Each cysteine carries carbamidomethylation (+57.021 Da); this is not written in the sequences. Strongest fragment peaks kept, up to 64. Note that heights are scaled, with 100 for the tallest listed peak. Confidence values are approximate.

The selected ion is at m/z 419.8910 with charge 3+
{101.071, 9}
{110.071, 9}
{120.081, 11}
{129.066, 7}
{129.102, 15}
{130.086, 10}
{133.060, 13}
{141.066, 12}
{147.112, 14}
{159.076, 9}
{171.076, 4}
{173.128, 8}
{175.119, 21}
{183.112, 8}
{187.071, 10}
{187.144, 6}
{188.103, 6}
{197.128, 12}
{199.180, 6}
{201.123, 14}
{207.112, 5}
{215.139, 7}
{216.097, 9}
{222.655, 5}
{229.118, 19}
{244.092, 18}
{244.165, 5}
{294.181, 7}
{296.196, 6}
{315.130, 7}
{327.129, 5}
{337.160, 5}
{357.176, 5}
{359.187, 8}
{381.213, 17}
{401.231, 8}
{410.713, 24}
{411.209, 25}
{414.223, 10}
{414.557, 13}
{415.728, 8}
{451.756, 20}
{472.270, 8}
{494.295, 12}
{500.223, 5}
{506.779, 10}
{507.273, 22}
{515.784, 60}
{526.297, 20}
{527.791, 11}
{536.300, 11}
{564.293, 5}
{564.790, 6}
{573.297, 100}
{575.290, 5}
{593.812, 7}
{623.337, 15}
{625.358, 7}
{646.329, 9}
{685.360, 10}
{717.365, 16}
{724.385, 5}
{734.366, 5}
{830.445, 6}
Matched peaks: 147.112 (y1 +K); 381.213 (y3 +YA); 575.290 (y5 +GH); 646.329 (y6 +A); 717.365 (y7 +A); 359.187 (y7²⁺); 830.445 (y8 +I); 415.728 (y8²⁺); 472.270 (y9²⁺ +L); 536.300 (y10²⁺ +Q); 593.812 (y11²⁺ +D); 187.071 (b2 +AD); 315.130 (b3 +Q); 129.102 (y1-H2O); 130.086 (y1-NH3); 201.123 (y2-NH3); 527.791 (y10-NH3²⁺); 159.076 (a2); 337.160 (int. AAGH); 357.176 (int. DQL); 101.071 (Imm-Q); 110.071 (Imm-H)
Candidate: ADQLIAAGHYAK (0.99)
PTMs: none
Elemental formula: C56H88N16O17
Theoretical neutral mass: 1256.6513 Da
Precursor mass error: -0.1 ppm
Intensity explained: 27%
Backbone bonds with an ion: 9 of 11
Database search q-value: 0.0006
Species: Homo sapiens
Neutral mass: 1256.651 Da

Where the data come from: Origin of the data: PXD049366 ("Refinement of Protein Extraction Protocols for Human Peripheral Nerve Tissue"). Organism of origin: Homo sapiens. Digestion protease: trypsin. The instrument was Orbitrap Eclipse, and the fragmentation method was HCD.